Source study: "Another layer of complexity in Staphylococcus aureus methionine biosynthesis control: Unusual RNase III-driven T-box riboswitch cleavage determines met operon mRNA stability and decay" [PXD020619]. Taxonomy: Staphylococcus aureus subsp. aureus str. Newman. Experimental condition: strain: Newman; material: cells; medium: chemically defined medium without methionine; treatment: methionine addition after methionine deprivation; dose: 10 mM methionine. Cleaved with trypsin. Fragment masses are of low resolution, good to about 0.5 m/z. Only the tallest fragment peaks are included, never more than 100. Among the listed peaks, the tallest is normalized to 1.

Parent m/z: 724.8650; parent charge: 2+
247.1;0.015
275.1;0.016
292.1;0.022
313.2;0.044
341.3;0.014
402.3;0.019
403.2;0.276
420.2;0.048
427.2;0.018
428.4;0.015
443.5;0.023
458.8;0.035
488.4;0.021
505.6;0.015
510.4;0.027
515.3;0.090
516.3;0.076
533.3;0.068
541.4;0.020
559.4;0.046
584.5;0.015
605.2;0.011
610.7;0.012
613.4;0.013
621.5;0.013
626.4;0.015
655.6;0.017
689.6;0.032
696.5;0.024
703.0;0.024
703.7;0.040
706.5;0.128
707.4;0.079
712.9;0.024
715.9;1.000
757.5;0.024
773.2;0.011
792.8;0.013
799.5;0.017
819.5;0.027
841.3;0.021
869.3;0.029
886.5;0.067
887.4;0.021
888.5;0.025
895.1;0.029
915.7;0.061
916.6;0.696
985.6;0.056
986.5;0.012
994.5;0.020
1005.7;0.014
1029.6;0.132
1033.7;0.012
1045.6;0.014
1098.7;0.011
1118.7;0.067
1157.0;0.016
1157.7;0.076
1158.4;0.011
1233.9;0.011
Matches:
1. QYQLPLFMDGAR(+10) (high)
Formula: C59[13C]6H99N13[15N]4O18S
Calculated mass: 1447.7157 Da
Precursor error: -0.2 ppm
Explained intensity: 72%
Bonds covered: 7 of 11
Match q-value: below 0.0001
Protein match: Aromatic amino acid beta-eliminating lyase (NWMN_1228, A0A0H3K8H1)
Location: 175-186
Organism: Staphylococcus aureus
Neutral mass: 1447.715 Da
Order not fixed by the main ion series: Q1-Y2, M8-D9, G10-R12
Peak assignments: b2 at 292.1; y3 at 313.2; b3-NH3 at 403.2; b3 at 420.2; y8²⁺ at 458.8; b4-H2O or y9²⁺ at 515.3; b4 at 533.3; y5 at 559.4; y6 at 706.5; parent-H2O²⁺ at 715.9; y7 at 819.5; y8 at 916.6; y9 at 1029.6; b9-H2O at 1118.7; y10 at 1157.7